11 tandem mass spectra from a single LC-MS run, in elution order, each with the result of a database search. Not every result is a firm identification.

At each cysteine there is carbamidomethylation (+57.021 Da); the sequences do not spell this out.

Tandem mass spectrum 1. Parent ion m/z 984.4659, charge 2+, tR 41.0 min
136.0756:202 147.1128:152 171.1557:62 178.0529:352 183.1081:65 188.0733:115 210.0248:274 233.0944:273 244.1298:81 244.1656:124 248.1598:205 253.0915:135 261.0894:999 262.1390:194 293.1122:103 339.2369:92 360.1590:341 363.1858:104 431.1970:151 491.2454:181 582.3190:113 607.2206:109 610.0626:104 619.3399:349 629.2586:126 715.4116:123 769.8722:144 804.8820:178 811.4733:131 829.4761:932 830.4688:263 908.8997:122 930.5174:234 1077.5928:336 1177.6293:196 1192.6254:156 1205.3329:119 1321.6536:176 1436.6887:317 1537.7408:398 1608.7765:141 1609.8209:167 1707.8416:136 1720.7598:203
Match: MEVATDEDFTPIKQDTK
Conf.: near certain, 99%
Chemical formula: C84H134N20O32S
Mass error: -1.1 ppm
Order not shown by the fragments: M1-E2, P11-I12
Assigned peaks:
136.0756 202 unassigned
147.1128 152 y1
171.1557 62 unassigned
178.0529 352 unassigned
183.1081 65 unassigned
188.0733 115 unassigned
210.0248 274 unassigned
233.0944 273 a2
244.1298 81 unassigned
244.1656 124 unassigned
248.1598 205 y2
253.0915 135 unassigned
261.0894 999 b2
262.1390 194 unassigned
293.1122 103 unassigned
339.2369 92 internal-PIK
360.1590 341 b3
363.1858 104 y3
431.1970 151 b4
491.2454 181 y4
582.3190 113 unassigned
607.2206 109 unassigned
610.0626 104 unassigned
619.3399 349 y5
629.2586 126 b6-H2O
715.4116 123 unassigned
769.8722 144 unassigned
804.8820 178 y14²⁺
811.4733 131 y7-H2O
829.4761 932 y7
830.4688 263 unassigned
908.8997 122 unassigned
930.5174 234 y8
1077.5928 336 y9
1177.6293 196 unassigned
1192.6254 156 y10
1205.3329 119 unassigned
1321.6536 176 y11
1436.6887 317 y12
1537.7408 398 y13
1608.7765 141 y14
1609.8209 167 unassigned
1707.8416 136 y15
1720.7598 203 b15

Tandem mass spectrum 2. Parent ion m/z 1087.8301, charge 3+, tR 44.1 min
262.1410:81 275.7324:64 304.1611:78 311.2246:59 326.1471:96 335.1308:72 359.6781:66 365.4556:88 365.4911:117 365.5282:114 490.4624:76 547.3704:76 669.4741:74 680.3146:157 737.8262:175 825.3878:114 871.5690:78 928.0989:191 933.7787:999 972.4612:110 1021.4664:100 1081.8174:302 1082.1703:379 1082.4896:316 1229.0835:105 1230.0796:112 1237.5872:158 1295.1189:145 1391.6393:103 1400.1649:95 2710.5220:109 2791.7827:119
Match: EAFDPNNPANYGVIERDNVQGGGEEREER
Conf.: toss-up, 60%
Assigned peaks:
262.1410 81 unassigned
275.7324 64 unassigned
304.1611 78 y2
311.2246 59 unassigned
326.1471 96 internal-PNN
335.1308 72 unassigned
359.6781 66 y5²⁺
365.4556 88 unassigned
365.4911 117 unassigned
365.5282 114 unassigned
490.4624 76 unassigned
547.3704 76 unassigned
669.4741 74 unassigned
680.3146 157 y12²⁺
737.8262 175 y13²⁺
825.3878 114 unassigned
871.5690 78 unassigned
928.0989 191 unassigned
933.7787 999 unassigned
972.4612 110 unassigned
1021.4664 100 unassigned
1081.8174 302 p-H2O³⁺
1082.1703 379 unassigned
1082.4896 316 unassigned
1229.0835 105 y22-NH3²⁺
1230.0796 112 unassigned
1237.5872 158 y22²⁺
1295.1189 145 unassigned
1391.6393 103 y25-NH3²⁺
1400.1649 95 y25²⁺
2710.5220 109 unassigned
2791.7827 119 unassigned

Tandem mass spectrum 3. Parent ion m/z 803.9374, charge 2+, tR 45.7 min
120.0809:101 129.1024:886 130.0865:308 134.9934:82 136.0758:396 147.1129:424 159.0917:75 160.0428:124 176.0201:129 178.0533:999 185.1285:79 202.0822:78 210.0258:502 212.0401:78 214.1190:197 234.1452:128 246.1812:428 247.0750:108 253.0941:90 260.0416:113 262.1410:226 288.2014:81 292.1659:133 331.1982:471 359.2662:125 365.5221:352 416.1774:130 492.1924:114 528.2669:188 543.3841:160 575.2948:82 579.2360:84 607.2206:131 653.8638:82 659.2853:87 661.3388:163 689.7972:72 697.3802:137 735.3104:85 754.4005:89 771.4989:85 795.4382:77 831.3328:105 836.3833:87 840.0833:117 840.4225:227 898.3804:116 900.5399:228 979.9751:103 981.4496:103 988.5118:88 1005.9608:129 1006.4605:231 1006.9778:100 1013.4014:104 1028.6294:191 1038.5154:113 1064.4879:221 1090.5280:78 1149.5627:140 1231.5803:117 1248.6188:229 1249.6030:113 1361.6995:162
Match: VNSDYKELDIAIVK
Conf.: near certain, 99%
Chemical formula: C72H119N17O24
Mass error: -0.7 ppm
Order not shown by the fragments: L8-D9, I10-A11
Assigned peaks:
120.0809 101 unassigned
129.1024 886 y1-H2O
130.0865 308 y1-NH3
134.9934 82 unassigned
136.0758 396 imm(Y)
147.1129 424 y1
159.0917 75 unassigned
160.0428 124 unassigned
176.0201 129 unassigned
178.0533 999 unassigned
185.1285 79 unassigned
202.0822 78 unassigned
210.0258 502 unassigned
212.0401 78 unassigned
214.1190 197 b2
234.1452 128 unassigned
246.1812 428 y2
247.0750 108 unassigned
253.0941 90 unassigned
260.0416 113 unassigned
262.1410 226 unassigned
288.2014 81 unassigned
292.1659 133 unassigned
331.1982 471 unassigned
359.2662 125 y3
365.5221 352 unassigned
416.1774 130 b4
492.1924 114 unassigned
528.2669 188 unassigned
543.3841 160 y5
575.2948 82 unassigned
579.2360 84 b5
607.2206 131 unassigned
653.8638 82 y11²⁺
659.2853 87 unassigned
661.3388 163 unassigned
689.7972 72 unassigned
697.3802 137 y12²⁺
735.3104 85 unassigned
754.4005 89 y13²⁺
771.4989 85 y7
795.4382 77 p-NH3²⁺
831.3328 105 unassigned
836.3833 87 b7
840.0833 117 unassigned
840.4225 227 unassigned
898.3804 116 unassigned
900.5399 228 y8
979.9751 103 unassigned
981.4496 103 unassigned
988.5118 88 unassigned
1005.9608 129 unassigned
1006.4605 231 unassigned
1006.9778 100 unassigned
1013.4014 104 unassigned
1028.6294 191 y9
1038.5154 113 unassigned
1064.4879 221 b9
1090.5280 78 unassigned
1149.5627 140 unassigned
1231.5803 117 b11-NH3
1248.6188 229 b11
1249.6030 113 unassigned
1361.6995 162 b12

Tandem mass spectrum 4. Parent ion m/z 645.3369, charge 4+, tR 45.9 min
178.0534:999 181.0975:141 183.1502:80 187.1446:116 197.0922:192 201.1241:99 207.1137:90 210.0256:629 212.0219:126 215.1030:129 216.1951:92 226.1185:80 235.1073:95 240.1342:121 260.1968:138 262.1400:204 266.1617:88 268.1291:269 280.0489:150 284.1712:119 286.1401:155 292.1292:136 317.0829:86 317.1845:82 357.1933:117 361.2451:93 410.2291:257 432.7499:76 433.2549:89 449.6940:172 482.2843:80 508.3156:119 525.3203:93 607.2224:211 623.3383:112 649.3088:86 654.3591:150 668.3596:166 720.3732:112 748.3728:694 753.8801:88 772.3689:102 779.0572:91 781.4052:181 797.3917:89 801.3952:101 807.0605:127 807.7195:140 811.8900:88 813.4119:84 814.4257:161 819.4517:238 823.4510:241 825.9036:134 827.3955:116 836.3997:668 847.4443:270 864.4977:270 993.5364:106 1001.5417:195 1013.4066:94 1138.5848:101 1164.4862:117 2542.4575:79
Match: (+42.01)-ATAYQPMKPGKAGLEEPLEQIHK
Conf.: very likely, 90%
Chemical formula: C115H184N30O35S
Mass error: -2.9 ppm
Order not shown by the fragments: A1-T2, Y4-Q5, P6-K8, P9-E15, P17-L18, Q20-I21, H22-K23
Assigned peaks:
178.0534 999 unassigned
181.0975 141 unassigned
183.1502 80 unassigned
187.1446 116 unassigned
197.0922 192 b2-H2O
201.1241 99 unassigned
207.1137 90 unassigned
210.0256 629 unassigned
212.0219 126 unassigned
215.1030 129 b2
216.1951 92 unassigned
226.1185 80 unassigned
235.1073 95 unassigned
240.1342 121 unassigned
260.1968 138 unassigned
262.1400 204 unassigned
266.1617 88 y2-H2O
268.1291 269 b3-H2O
280.0489 150 unassigned
284.1712 119 y2
286.1401 155 b3
292.1292 136 unassigned
317.0829 86 unassigned
317.1845 82 unassigned
357.1933 117 internal-PMK
361.2451 93 unassigned
410.2291 257 unassigned
432.7499 76 y7²⁺
433.2549 89 unassigned
449.6940 172 unassigned
482.2843 80 unassigned
508.3156 119 unassigned
525.3203 93 y4
607.2224 211 unassigned
623.3383 112 unassigned
649.3088 86 unassigned
654.3591 150 y5
668.3596 166 unassigned
720.3732 112 b14-NH3²⁺
748.3728 694 unassigned
753.8801 88 unassigned
772.3689 102 unassigned
779.0572 91 unassigned
781.4052 181 unassigned
797.3917 89 unassigned
801.3952 101 unassigned
807.0605 127 unassigned
807.7195 140 unassigned
811.8900 88 unassigned
813.4119 84 unassigned
814.4257 161 unassigned
819.4517 238 unassigned
823.4510 241 y15²⁺
825.9036 134 unassigned
827.3955 116 unassigned
836.3997 668 unassigned
847.4443 270 unassigned
864.4977 270 y7
993.5364 106 y8
1001.5417 195 y18²⁺
1013.4066 94 unassigned
1138.5848 101 y20-NH3²⁺
1164.4862 117 unassigned
2542.4575 79 unassigned

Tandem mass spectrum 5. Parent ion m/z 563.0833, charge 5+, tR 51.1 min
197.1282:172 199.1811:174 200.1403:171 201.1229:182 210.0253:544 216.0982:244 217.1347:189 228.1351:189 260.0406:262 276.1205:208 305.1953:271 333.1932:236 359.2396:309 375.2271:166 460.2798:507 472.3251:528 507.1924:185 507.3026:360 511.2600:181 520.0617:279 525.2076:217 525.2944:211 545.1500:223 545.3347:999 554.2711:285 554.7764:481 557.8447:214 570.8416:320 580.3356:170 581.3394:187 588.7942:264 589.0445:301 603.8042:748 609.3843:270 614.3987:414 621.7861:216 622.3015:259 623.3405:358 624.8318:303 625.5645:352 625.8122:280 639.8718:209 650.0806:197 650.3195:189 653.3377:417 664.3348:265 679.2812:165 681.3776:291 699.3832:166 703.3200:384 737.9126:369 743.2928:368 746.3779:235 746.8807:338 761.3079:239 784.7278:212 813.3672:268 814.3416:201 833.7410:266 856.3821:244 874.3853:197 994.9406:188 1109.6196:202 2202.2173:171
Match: TGGPFGTMRFDAEQAHGANSGIHIALR
Conf.: very likely, 90%
Chemical formula: C121H187N39O37S
Mass error: +4.6 ppm
Order not shown by the fragments: T1-G3, G6-A15, H16-I22, A25-R27
Assigned peaks:
197.1282 172 unassigned
199.1811 174 unassigned
200.1403 171 unassigned
201.1229 182 unassigned
210.0253 544 unassigned
216.0982 244 b3
217.1347 189 unassigned
228.1351 189 unassigned
260.0406 262 unassigned
276.1205 208 unassigned
305.1953 271 y5²⁺
333.1932 236 unassigned
359.2396 309 y3
375.2271 166 unassigned
460.2798 507 unassigned
472.3251 528 y4
507.1924 185 unassigned
507.3026 360 unassigned
511.2600 181 unassigned
520.0617 279 y24⁵⁺
525.2076 217 unassigned
525.2944 211 unassigned
545.1500 223 unassigned
545.3347 999 unassigned
554.2711 285 unassigned
554.7764 481 unassigned
557.8447 214 unassigned
570.8416 320 unassigned
580.3356 170 unassigned
581.3394 187 unassigned
588.7942 264 unassigned
589.0445 301 unassigned
603.8042 748 unassigned
609.3843 270 y5
614.3987 414 unassigned
621.7861 216 unassigned
622.3015 259 unassigned
623.3405 358 y12²⁺
624.8318 303 unassigned
625.5645 352 unassigned
625.8122 280 unassigned
639.8718 209 unassigned
650.0806 197 unassigned
650.3195 189 unassigned
653.3377 417 unassigned
664.3348 265 unassigned
679.2812 165 unassigned
681.3776 291 unassigned
699.3832 166 unassigned
703.3200 384 unassigned
737.9126 369 unassigned
743.2928 368 unassigned
746.3779 235 unassigned
746.8807 338 unassigned
761.3079 239 unassigned
784.7278 212 y22³⁺
813.3672 268 unassigned
814.3416 201 unassigned
833.7410 266 y23³⁺
856.3821 244 unassigned
874.3853 197 unassigned
994.9406 188 unassigned
1109.6196 202 unassigned
2202.2173 171 unassigned

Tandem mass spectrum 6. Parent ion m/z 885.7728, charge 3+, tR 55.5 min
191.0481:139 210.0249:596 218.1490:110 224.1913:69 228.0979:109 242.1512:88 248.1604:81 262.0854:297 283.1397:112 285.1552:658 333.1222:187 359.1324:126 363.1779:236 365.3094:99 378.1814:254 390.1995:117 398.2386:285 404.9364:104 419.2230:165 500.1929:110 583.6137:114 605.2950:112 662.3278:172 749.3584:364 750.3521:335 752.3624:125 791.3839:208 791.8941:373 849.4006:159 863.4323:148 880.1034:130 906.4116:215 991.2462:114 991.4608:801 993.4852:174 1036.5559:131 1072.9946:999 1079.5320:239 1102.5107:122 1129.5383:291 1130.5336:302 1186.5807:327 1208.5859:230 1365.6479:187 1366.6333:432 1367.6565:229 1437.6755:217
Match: GVQLLYGLDDLPRPSQMEQHCAK
Conf.: very likely, 90%
Chemical formula: C114H183N33O36S2
Mass error: +0.8 ppm
Order not shown by the fragments: G1-Q3, G7-L8, L11-H20, A22-K23
Assigned peaks:
191.0481 139 unassigned
210.0249 596 unassigned
218.1490 110 y2
224.1913 69 unassigned
228.0979 109 unassigned
242.1512 88 unassigned
248.1604 81 unassigned
262.0854 297 unassigned
283.1397 112 unassigned
285.1552 658 b3
333.1222 187 unassigned
359.1324 126 unassigned
363.1779 236 unassigned
365.3094 99 unassigned
378.1814 254 y3
390.1995 117 unassigned
398.2386 285 b4
404.9364 104 unassigned
419.2230 165 unassigned
500.1929 110 unassigned
583.6137 114 unassigned
605.2950 112 unassigned
662.3278 172 unassigned
749.3584 364 unassigned
750.3521 335 unassigned
752.3624 125 unassigned
791.3839 208 y13²⁺
791.8941 373 unassigned
849.4006 159 unassigned
863.4323 148 unassigned
880.1034 130 p-NH3³⁺
906.4116 215 y15²⁺
991.2462 114 unassigned
991.4608 801 y17²⁺
993.4852 174 unassigned
1036.5559 131 unassigned
1072.9946 999 y18²⁺
1079.5320 239 unassigned
1102.5107 122 unassigned
1129.5383 291 y19²⁺
1130.5336 302 unassigned
1186.5807 327 unassigned
1208.5859 230 unassigned
1365.6479 187 unassigned
1366.6333 432 unassigned
1367.6565 229 unassigned
1437.6755 217 unassigned

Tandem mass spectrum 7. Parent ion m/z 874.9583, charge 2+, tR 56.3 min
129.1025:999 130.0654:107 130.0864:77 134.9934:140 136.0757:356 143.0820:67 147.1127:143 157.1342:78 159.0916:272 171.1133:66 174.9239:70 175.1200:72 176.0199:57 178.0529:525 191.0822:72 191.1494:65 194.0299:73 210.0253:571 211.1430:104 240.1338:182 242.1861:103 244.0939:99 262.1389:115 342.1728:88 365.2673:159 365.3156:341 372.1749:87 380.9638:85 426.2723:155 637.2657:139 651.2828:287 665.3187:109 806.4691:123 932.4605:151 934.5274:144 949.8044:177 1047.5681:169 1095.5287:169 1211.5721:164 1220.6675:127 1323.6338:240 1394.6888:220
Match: (+42.01)-ALKALDYDTLNENVK
Conf.: very likely, 90%
Chemical formula: C77H125N19O27
Mass error: +1.6 ppm
Order not shown by the fragments: A1-K3, L5-D6, Y7-D8, T9-V14
Assigned peaks:
129.1025 999 y1-H2O
130.0654 107 unassigned
130.0864 77 y1-NH3
134.9934 140 unassigned
136.0757 356 imm(Y)
143.0820 67 unassigned
147.1127 143 y1
157.1342 78 unassigned
159.0916 272 unassigned
171.1133 66 unassigned
174.9239 70 unassigned
175.1200 72 unassigned
176.0199 57 unassigned
178.0529 525 unassigned
191.0822 72 unassigned
191.1494 65 unassigned
194.0299 73 unassigned
210.0253 571 unassigned
211.1430 104 unassigned
240.1338 182 unassigned
242.1861 103 unassigned
244.0939 99 unassigned
262.1389 115 unassigned
342.1728 88 unassigned
365.2673 159 unassigned
365.3156 341 unassigned
372.1749 87 unassigned
380.9638 85 unassigned
426.2723 155 b4
637.2657 139 unassigned
651.2828 287 unassigned
665.3187 109 unassigned
806.4691 123 unassigned
932.4605 151 b8
934.5274 144 unassigned
949.8044 177 unassigned
1047.5681 169 unassigned
1095.5287 169 y9
1211.5721 164 unassigned
1220.6675 127 unassigned
1323.6338 240 y11
1394.6888 220 y12

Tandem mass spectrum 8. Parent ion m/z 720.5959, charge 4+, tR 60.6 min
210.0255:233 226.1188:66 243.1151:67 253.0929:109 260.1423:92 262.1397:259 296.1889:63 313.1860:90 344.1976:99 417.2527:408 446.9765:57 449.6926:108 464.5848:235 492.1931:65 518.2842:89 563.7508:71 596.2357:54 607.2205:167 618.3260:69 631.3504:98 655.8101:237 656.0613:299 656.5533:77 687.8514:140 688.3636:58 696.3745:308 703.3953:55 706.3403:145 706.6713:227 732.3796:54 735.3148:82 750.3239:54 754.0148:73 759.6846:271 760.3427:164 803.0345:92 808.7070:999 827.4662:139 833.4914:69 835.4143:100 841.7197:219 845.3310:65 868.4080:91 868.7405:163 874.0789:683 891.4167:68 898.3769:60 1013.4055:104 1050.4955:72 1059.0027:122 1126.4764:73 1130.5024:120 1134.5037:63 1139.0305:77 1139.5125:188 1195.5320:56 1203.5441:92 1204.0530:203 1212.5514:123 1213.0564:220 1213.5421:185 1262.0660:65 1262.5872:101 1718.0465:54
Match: MKPVFCGNFEYDARESDLERLFR
Conf.: very likely, 90%
Chemical formula: C127H191N35O38S2
Mass error: +0.5 ppm
Order not shown by the fragments: M1-K2, G7-E10, Y11-D12, A13-E15, S16-D17, L18-E19, R20-R23
Assigned peaks:
210.0255 233 unassigned
226.1188 66 unassigned
243.1151 67 b2-NH3
253.0929 109 unassigned
260.1423 92 b2
262.1397 259 unassigned
296.1889 63 y4²⁺
313.1860 90 unassigned
344.1976 99 internal-PVF
417.2527 408 y6²⁺
446.9765 57 unassigned
449.6926 108 unassigned
464.5848 235 y11³⁺
492.1931 65 unassigned
518.2842 89 y8²⁺
563.7508 71 unassigned
596.2357 54 unassigned
607.2205 167 unassigned
618.3260 69 unassigned
631.3504 98 unassigned
655.8101 237 y21⁴⁺
656.0613 299 y21⁴⁺ 13C
656.5533 77 unassigned
687.8514 140 y11-NH3²⁺
688.3636 58 unassigned
696.3745 308 y11²⁺
703.3953 55 y5-NH3
706.3403 145 y17³⁺
706.6713 227 y17³⁺ 13C
732.3796 54 unassigned
735.3148 82 unassigned
750.3239 54 unassigned
754.0148 73 unassigned
759.6846 271 y18³⁺
760.3427 164 unassigned
803.0345 92 unassigned
808.7070 999 y19³⁺
827.4662 139 unassigned
833.4914 69 y6
835.4143 100 y13²⁺
841.7197 219 y20³⁺
845.3310 65 unassigned
868.4080 91 unassigned
868.7405 163 unassigned
874.0789 683 y21³⁺
891.4167 68 y14-NH3²⁺
898.3769 60 unassigned
1013.4055 104 unassigned
1050.4955 72 y17-NH3²⁺
1059.0027 122 y17²⁺
1126.4764 73 unassigned
1130.5024 120 y18-NH3²⁺
1134.5037 63 unassigned
1139.0305 77 y18²⁺
1139.5125 188 unassigned
1195.5320 56 unassigned
1203.5441 92 y19-H2O²⁺
1204.0530 203 y19-NH3²⁺
1212.5514 123 y19²⁺
1213.0564 220 y19²⁺ 13C
1213.5421 185 unassigned
1262.0660 65 unassigned
1262.5872 101 unassigned
1718.0465 54 unassigned

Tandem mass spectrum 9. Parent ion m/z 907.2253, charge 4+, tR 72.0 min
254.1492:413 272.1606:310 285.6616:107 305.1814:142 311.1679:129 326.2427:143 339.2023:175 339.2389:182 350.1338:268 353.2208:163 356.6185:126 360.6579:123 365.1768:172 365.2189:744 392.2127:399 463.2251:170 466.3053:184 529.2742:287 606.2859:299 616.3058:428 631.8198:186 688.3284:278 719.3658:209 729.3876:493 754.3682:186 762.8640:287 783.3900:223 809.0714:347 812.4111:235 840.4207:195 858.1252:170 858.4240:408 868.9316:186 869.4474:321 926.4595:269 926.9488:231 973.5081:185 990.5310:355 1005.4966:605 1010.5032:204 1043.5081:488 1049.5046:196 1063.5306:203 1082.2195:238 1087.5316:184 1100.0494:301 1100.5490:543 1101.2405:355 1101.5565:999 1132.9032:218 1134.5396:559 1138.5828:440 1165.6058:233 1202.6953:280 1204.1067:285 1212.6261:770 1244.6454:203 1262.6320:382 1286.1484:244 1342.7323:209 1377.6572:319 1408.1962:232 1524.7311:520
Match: LVIGTLSQDKFPQISFDLVFDKEFELSHSGTK
Conf.: near certain, 99%
Chemical formula: C167H257N39O51
Mass error: +0.1 ppm
Order not shown by the fragments: L1-V2, G4-L6, S7-K10, P12-Q13, S15-F16, G30-K32
Assigned peaks:
254.1492 413 internal-IGT-H2O
272.1606 310 internal-IGT
285.6616 107 unassigned
305.1814 142 y3
311.1679 129 unassigned
326.2427 143 b3
339.2023 175 internal-PQI
339.2389 182 unassigned
350.1338 268 internal-SFD
353.2208 163 unassigned
356.6185 126 unassigned
360.6579 123 unassigned
365.1768 172 unassigned
365.2189 744 unassigned
392.2127 399 y4
463.2251 170 unassigned
466.3053 184 b5-H2O
529.2742 287 y5
606.2859 299 unassigned
616.3058 428 y6
631.8198 186 y11²⁺
688.3284 278 internal-PQISFD
719.3658 209 unassigned
729.3876 493 y7
754.3682 186 y13-NH3²⁺
762.8640 287 y13²⁺
783.3900 223 unassigned
809.0714 347 unassigned
812.4111 235 y14²⁺
840.4207 195 y8-H2O
858.1252 170 unassigned
858.4240 408 y8
868.9316 186 y15²⁺
869.4474 321 unassigned
926.4595 269 y16²⁺
926.9488 231 unassigned
973.5081 185 unassigned
990.5310 355 unassigned
1005.4966 605 y9
1010.5032 204 y26³⁺
1043.5081 488 y18²⁺
1049.5046 196 unassigned
1063.5306 203 unassigned
1082.2195 238 unassigned
1087.5316 184 unassigned
1100.0494 301 y19²⁺
1100.5490 543 y19²⁺ 13C
1101.2405 355 unassigned
1101.5565 999 unassigned
1132.9032 218 unassigned
1134.5396 559 y10
1138.5828 440 y30³⁺
1165.6058 233 unassigned
1202.6953 280 b11
1204.1067 285 y21-NH3²⁺
1212.6261 770 y21²⁺
1244.6454 203 y11-H2O
1262.6320 382 y11
1286.1484 244 y22²⁺
1342.7323 209 unassigned
1377.6572 319 y12
1408.1962 232 unassigned
1524.7311 520 y13

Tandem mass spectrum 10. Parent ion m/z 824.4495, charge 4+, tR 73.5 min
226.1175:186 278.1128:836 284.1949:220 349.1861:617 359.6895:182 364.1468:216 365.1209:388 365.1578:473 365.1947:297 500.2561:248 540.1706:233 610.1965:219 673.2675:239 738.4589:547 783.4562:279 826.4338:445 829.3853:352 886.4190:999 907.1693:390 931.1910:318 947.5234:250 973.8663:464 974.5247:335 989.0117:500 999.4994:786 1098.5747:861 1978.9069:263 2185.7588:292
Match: YGGVGAAIEYAVLHLKVENIVVIGHSACGGIK
Conf.: very likely, 90%
Chemical formula: C149H240N40O42S
Mass error: +2.9 ppm
Order not shown by the fragments: Y1-G3, V4-A7, I8-H14, L15-V21, H25-C28, G29-K32
Assigned peaks:
226.1175 186 unassigned
278.1128 836 b3
284.1949 220 internal-AVL
349.1861 617 unassigned
359.6895 182 unassigned
364.1468 216 internal-EYA
365.1209 388 unassigned
365.1578 473 unassigned
365.1947 297 unassigned
500.2561 248 y10²⁺
540.1706 233 unassigned
610.1965 219 unassigned
673.2675 239 unassigned
738.4589 547 unassigned
783.4562 279 unassigned
826.4338 445 unassigned
829.3853 352 y8
886.4190 999 y9
907.1693 390 y25³⁺
931.1910 318 unassigned
947.5234 250 y18²⁺
973.8663 464 unassigned
974.5247 335 b28³⁺
989.0117 500 unassigned
999.4994 786 y10
1098.5747 861 y11
1978.9069 263 unassigned
2185.7588 292 unassigned

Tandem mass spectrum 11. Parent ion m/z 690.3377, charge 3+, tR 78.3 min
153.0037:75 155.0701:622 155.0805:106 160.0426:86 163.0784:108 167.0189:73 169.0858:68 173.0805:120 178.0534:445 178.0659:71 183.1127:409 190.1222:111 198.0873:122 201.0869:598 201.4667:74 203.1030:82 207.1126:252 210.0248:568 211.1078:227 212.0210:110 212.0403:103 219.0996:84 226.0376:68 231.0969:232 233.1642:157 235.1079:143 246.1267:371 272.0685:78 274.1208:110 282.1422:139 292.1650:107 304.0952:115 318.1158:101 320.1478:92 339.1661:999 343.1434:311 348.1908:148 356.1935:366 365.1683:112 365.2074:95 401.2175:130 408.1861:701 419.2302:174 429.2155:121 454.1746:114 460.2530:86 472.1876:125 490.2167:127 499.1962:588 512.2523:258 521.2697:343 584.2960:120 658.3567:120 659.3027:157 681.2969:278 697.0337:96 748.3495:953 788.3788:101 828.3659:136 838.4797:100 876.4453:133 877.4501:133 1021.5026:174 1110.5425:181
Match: (-17.03)-QVQCISFIAYKPPSFTEA
Conf.: very likely, 90%
Chemical formula: C96H141N21O28S
Mass error: -3.0 ppm
Order not shown by the fragments: Q1-V2, I5-I8, A9-Y10, P12-F15, E17-A18
Assigned peaks:
153.0037 75 unassigned
155.0701 622 unassigned
155.0805 106 unassigned
160.0426 86 unassigned
163.0784 108 unassigned
167.0189 73 unassigned
169.0858 68 unassigned
173.0805 120 unassigned
178.0534 445 unassigned
178.0659 71 unassigned
183.1127 409 a2
190.1222 111 unassigned
198.0873 122 unassigned
201.0869 598 y2-H2O
201.4667 74 unassigned
203.1030 82 unassigned
207.1126 252 unassigned
210.0248 568 unassigned
211.1078 227 b2
212.0210 110 unassigned
212.0403 103 unassigned
219.0996 84 y2
226.0376 68 unassigned
231.0969 232 unassigned
233.1642 157 unassigned
235.1079 143 unassigned
246.1267 371 unassigned
272.0685 78 unassigned
274.1208 110 unassigned
282.1422 139 internal-PPS
292.1650 107 unassigned
304.0952 115 unassigned
318.1158 101 unassigned
320.1478 92 y3
339.1661 999 b3
343.1434 311 unassigned
348.1908 148 internal-ISF
356.1935 366 unassigned
365.1683 112 unassigned
365.2074 95 unassigned
401.2175 130 unassigned
408.1861 701 unassigned
419.2302 174 internal-SFIA
429.2155 121 internal-PPSF
454.1746 114 unassigned
460.2530 86 internal-AYKP
472.1876 125 unassigned
490.2167 127 unassigned
499.1962 588 b4
512.2523 258 unassigned
521.2697 343 unassigned
584.2960 120 unassigned
658.3567 120 unassigned
659.3027 157 internal-PPSFTE
681.2969 278 b6-H2O
697.0337 96 unassigned
748.3495 953 y7
788.3788 101 unassigned
828.3659 136 b7-H2O
838.4797 100 unassigned
876.4453 133 y8
877.4501 133 y8 13C
1021.5026 174 y9-H2O
1110.5425 181 y10

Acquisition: Sample: Arabidopsis thaliana. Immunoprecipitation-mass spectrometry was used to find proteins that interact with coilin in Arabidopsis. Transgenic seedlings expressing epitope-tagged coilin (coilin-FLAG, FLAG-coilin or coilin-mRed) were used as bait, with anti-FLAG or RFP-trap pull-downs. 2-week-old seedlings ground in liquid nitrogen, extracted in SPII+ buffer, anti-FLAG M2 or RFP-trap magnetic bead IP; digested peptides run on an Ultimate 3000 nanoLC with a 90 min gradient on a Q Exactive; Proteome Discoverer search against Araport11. The proteins were cleaved with trypsin. Mass spectrometer: Q Exactive. Fragmentation method: HCD.